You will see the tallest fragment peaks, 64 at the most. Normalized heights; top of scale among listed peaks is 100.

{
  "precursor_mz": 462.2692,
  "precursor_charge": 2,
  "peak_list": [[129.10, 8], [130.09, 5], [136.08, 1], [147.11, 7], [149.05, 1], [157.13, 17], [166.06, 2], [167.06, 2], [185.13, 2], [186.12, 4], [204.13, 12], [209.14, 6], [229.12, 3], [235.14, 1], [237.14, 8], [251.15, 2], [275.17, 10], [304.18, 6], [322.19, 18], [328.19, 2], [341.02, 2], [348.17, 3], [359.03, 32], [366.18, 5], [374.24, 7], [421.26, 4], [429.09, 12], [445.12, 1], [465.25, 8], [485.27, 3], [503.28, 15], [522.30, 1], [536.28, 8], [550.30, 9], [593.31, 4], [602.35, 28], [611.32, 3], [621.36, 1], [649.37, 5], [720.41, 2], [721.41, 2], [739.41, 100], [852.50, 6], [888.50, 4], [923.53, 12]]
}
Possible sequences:
1) AIHVEVAGK: firm, 99%
Molecular formula: C41H70N12O12; Calculated monoisotopic mass: 922.5236 Da; Precursor mass error: +0.3 ppm; Matched intensity: 81%; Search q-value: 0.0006; Measured neutral mass: 922.524 Da
Fragment ions: 129.10 y1-H2O | 130.09 y1-NH3 | 147.11 y1 | 157.13 a2 | 185.13 b2 | 186.12 y2-H2O | 204.13 y2 | 209.14 int(HV-CO) | 229.12 int(VE) | 237.14 int(HV) | 251.15 int(IH) | 275.17 y3 | 304.18 b3-H2O | 322.19 b3 | 328.19 int(VEV) | 348.17 int(HVE-H2O) | 366.18 int(HVE) | 374.24 y4 | 421.26 b4 | 465.25 int(HVEV) | 485.27 y5-H2O | 503.28 y5 | 522.30 a5 | 550.30 b5 | 602.35 y6 | 649.37 b6 | 720.41 b7 | 721.41 y7-H2O | 739.41 y7 | 852.50 y8 | 923.53 precursor

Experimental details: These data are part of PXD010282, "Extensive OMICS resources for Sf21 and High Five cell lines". The study's record names Spodoptera frugiperda and Trichoplusia ni. Conditions of this sample: strain: High Five; material: cells; extract: tryptic peptides, high pH reversed-phase prefractionated; method: MaxQuant Andromeda peak list, HCD FTMS. The proteins underwent trypsin digestion. Fragments with a clear isotope pattern were recalculated as singly charged ions.